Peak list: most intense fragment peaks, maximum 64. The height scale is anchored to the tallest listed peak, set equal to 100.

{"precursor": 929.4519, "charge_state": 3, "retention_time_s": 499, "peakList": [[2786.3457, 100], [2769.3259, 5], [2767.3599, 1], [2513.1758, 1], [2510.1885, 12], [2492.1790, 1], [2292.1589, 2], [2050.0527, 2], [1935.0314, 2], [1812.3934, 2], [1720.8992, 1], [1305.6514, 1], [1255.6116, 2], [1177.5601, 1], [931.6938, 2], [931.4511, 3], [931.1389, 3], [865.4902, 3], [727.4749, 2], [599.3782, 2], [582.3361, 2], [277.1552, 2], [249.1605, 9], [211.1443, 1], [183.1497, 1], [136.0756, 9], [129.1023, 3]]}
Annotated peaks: y5 at 599.38, y6 at 727.47, y10 at 1177.56, y11 at 1305.65, y15 at 1720.90, y17 at 1935.03, y18 at 2050.05, y20 at 2292.16, y22 at 2510.19, y22(2+) at 1255.61, b2 at 277.16, y1-H2O at 129.10, y22-H2O at 2492.18, a2 at 249.16, prec at 2786.35, immonium Y at 136.08
Plausible peptides: {"YICDNQDTISSKLKECCDKPLLEK": 0.90}
Modifications: none
Formula: C118H196N30O41S3
Calculated mass: 2785.3336 Da
Bond coverage: 9 of 23
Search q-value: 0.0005
Protein: Albumin (ALB, P02769)
Precursor neutral mass: 2785.334 Da
Order taken from the database: Y1-I2, C3-D4, N5-Q6, T8-I9, S10-L13, E15-D18, P20-K24

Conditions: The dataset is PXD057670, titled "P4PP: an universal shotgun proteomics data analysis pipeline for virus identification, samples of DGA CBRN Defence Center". The sample: strain: Vero; material: cell culture supernatant; extract: SP3 bead-based trypsin digest. Proteolysis was carried out with trypsin. Note that the instrument was Q Exactive.